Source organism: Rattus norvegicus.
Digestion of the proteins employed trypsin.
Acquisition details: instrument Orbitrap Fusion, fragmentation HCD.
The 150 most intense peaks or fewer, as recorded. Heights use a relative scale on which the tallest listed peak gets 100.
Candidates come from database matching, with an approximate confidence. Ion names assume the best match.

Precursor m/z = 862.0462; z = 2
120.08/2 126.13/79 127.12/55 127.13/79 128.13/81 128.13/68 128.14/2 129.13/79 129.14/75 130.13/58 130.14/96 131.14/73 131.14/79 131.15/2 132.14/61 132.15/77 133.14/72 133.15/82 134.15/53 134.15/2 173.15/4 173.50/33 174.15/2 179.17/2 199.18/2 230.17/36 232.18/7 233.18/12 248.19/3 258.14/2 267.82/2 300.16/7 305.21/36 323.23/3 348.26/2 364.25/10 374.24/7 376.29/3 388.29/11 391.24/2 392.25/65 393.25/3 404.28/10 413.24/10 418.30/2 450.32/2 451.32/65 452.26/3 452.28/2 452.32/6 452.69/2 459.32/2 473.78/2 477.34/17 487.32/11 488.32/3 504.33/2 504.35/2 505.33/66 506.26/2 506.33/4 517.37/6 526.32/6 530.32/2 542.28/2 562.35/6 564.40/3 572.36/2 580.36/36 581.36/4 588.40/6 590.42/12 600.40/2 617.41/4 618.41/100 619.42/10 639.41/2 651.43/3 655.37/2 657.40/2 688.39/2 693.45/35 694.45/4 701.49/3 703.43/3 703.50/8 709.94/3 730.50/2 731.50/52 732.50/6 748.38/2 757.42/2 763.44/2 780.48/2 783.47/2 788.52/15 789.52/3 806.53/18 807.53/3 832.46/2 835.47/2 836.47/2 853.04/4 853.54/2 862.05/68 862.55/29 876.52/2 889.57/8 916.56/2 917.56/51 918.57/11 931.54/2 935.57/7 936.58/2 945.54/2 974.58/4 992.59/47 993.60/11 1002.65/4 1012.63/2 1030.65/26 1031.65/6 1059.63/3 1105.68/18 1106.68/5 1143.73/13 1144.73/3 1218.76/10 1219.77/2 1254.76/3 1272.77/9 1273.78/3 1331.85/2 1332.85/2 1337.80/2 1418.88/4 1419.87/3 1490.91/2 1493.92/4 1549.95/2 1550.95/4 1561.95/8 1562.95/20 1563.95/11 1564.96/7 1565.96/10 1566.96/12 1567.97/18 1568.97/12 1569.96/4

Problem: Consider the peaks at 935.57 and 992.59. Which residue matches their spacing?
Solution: Difference 57.02, in line with glycine (G) (residue mass 57.02).

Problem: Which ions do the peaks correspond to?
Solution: 126.13 -> reporter, 127.12 -> reporter, 127.13 -> reporter, 128.13 -> reporter, 128.13 -> reporter, 128.14 -> reporter, 129.13 -> reporter, 129.14 -> reporter, 130.13 -> reporter, 130.14 -> reporter, 131.14 -> reporter, 131.14 -> reporter, 131.15 -> reporter, 132.14 -> reporter, 132.15 -> reporter, 133.14 -> reporter, 133.15 -> reporter, 134.15 -> reporter, 134.15 -> reporter, 300.16 -> int(IGE), 305.21 -> whole tag, 364.25 -> a1, 392.25 -> b1, 393.25 -> b1 M+1, 413.24 -> int(LIGE), 451.32 -> y1, 452.32 -> y1 M+1, 477.34 -> a2, 487.32 -> b2-H2O, 488.32 -> b2-H2O M+1, 505.33 -> b2, 506.33 -> b2 M+1, 562.35 -> y2-H2O, 580.36 -> y2, 581.36 -> y2 M+1, 590.42 -> a3, 600.40 -> b3-H2O, 618.41 -> b3, 619.42 -> b3 M+1, 693.45 -> y3, 694.45 -> y3 M+1, 703.50 -> a4, 731.50 -> b4, 732.50 -> b4 M+1, 788.52 -> b5, 789.52 -> b5 M+1, 806.53 -> y4, 807.53 -> y4 M+1, 853.04 -> precursor-H2O^2+, 853.54 -> precursor-H2O^2+ M+1, 862.05 -> precursor^2+, 862.55 -> precursor^2+ M+1, 889.57 -> a6, 917.56 -> b6, 918.57 -> b6 M+1, 935.57 -> y5, 936.58 -> y5 M+1, 974.58 -> y6-H2O, 992.59 -> y6, 993.60 -> y6 M+1, 1002.65 -> a7, 1012.63 -> b7-H2O, 1030.65 -> b7, 1031.65 -> b7 M+1, 1105.68 -> y7, 1106.68 -> y7 M+1, 1143.73 -> b8, 1144.73 -> b8 M+1, 1218.76 -> y8, 1219.77 -> y8 M+1, 1254.76 -> b9-H2O, 1272.77 -> b9, 1273.78 -> b9 M+1, 1331.85 -> y9, 1332.85 -> y9 M+1

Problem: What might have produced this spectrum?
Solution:
#1 (tmtpro)-SILIGEILEK(tmtpro) (prob. 99%)

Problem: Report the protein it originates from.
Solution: mRNA cap guanine-N(7) methyltransferase (Rnmt, Q5U2U7), residues 166 to 175.

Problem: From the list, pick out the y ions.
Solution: y1, y2, y3, y4, y5, y6, y7, y8 and y9.